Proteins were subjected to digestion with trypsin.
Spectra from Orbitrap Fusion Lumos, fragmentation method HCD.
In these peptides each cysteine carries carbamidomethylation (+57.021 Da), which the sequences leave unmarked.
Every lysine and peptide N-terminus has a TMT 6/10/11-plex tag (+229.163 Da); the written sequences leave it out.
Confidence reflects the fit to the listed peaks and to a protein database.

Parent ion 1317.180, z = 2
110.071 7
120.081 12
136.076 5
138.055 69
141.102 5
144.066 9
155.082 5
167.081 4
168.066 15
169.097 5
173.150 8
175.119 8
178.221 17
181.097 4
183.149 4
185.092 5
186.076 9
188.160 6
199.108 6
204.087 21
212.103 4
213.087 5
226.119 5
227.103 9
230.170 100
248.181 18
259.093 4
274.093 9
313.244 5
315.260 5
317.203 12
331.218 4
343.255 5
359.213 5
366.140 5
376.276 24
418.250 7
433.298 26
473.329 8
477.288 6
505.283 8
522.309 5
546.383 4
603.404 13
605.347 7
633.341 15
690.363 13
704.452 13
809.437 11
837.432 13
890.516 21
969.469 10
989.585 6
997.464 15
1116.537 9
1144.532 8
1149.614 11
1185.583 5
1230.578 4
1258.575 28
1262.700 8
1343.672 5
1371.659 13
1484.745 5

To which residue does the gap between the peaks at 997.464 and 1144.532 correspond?
A gap of 147.068 fits phenylalanine (F), residue mass 147.068.

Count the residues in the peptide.
Peptide length = 20 residues.

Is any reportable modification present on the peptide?
No, nothing to report.

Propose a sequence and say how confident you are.
- STSQGFCFNILCVGETGIGK [0.99]

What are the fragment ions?
y1 376.276, y2 433.298, y3 546.383, y4 603.404, y5 704.452, y7 890.516, y8 989.585, y9 1149.614, y10 1262.700, b1 317.203, b2 418.250, b3 505.283, b4 633.341, b5 690.363, b6 837.432, b7 997.464, b8 1144.532, b9 1258.575, b10 1371.659, b11 1484.745, a3 477.288, a4 605.347, a6 809.437, a7 969.469, a8 1116.537, a9 1230.578, a10 1343.672, immonium F 120.081, whole tag 230.170

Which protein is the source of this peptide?
Septin-11 (Septin11, Q8C1B7), residues 35 to 54.

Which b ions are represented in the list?
b1, b2, b3, b4, b5, b6, b7, b8, b9, b10 and b11.

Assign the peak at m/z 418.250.
You are looking at b2 at m/z 418.250, which corresponds to the first 2 residues (ST), charge 1+.